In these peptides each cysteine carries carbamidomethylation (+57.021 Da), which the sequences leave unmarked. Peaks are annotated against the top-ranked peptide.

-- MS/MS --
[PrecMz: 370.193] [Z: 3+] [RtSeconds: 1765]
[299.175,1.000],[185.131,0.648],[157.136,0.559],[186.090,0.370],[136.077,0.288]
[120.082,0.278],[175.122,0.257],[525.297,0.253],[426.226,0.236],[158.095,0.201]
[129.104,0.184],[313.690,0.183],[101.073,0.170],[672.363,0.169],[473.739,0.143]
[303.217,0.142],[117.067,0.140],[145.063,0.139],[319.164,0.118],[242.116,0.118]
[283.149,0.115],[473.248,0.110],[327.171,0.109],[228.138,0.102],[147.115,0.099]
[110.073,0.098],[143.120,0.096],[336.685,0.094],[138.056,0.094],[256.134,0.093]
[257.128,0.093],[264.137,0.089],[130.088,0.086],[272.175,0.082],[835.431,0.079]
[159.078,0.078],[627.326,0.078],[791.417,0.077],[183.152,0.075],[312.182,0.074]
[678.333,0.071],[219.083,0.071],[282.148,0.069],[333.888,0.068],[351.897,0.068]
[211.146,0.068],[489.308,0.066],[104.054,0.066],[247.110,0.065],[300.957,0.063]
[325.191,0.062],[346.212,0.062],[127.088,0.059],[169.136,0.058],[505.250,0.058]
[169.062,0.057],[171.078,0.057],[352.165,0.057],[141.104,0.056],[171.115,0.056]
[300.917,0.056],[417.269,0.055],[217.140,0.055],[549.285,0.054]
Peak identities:
y1 +R: 175.122
y2 +K: 303.217
y4 +MD: 549.285
y5 +E: 678.333
y6 +I: 791.417
y8^2 +AM[Oxidation]: 505.250
b2 +VA: 171.115
y1-17: 158.095
y8-64^2: 473.248
b6-64: 627.326
a2: 143.120
imm(M): 104.054
Match: VAM[Oxidation]IEMDKR (90%)
Theoretical neutral mass: 1107.5417 Da | Explained intensity: 14% | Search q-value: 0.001 | Protein match: DNA polymerase I (polA, A0AAW8R8W9) | Location: 816-824 | Measured neutral mass: 1107.557 Da | Order not shown by the fragments: M6-D7
Likely interfering peptide: SGQYFVNHR (3+, m/z 369.85): b2 145.063, y2 312.182, y3 426.226, y4 525.297, y5 672.363, y6 835.431

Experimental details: Recorded for this sample: material: bacterial cells; medium: meat simulation medium; time: exponential growth phase. The digest was prepared with trypsin. Fragmentation: HCD; instrument: Q Exactive HF-X.